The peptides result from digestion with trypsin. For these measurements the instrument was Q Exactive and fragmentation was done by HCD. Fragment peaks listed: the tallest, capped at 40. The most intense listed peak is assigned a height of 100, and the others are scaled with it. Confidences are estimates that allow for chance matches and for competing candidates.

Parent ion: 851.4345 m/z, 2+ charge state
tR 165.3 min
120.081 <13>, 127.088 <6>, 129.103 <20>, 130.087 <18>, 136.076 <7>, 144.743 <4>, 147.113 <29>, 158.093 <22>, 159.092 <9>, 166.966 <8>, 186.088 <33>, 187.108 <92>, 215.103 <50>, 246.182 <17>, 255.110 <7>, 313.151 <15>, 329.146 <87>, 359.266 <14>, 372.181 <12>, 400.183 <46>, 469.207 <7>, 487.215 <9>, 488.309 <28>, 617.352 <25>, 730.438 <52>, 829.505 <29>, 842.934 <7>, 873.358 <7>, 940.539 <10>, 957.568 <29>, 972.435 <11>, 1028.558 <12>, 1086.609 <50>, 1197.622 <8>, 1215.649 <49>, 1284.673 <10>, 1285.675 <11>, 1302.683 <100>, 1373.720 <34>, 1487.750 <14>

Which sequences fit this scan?
DVNASEEQVLEEIVK
Confidence: confident

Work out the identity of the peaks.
{"y1-H2O": 129.103, "y1-NH3": 130.087, "y1": 147.113, "internal NA-CO": 158.093, "internal NA": 186.088, "a2": 187.108, "b2": 215.103, "y2": 246.182, "b3": 329.146, "y3": 359.266, "b4": 400.183, "b5-H2O": 469.207, "b5": 487.215, "y4": 488.309, "y5": 617.352, "y6": 730.438, "y7": 829.505, "b8": 873.358, "y8-NH3": 940.539, "y8": 957.568, "b9": 972.435, "y9": 1086.609, "y10": 1215.649, "y11-H2O": 1284.673, "y11-H2O M+1": 1285.675, "y11": 1302.683, "y12": 1373.720, "y13": 1487.750}

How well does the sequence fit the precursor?
The calculated m/z equals 851.4307; accordingly, the error equals +4.5 ppm.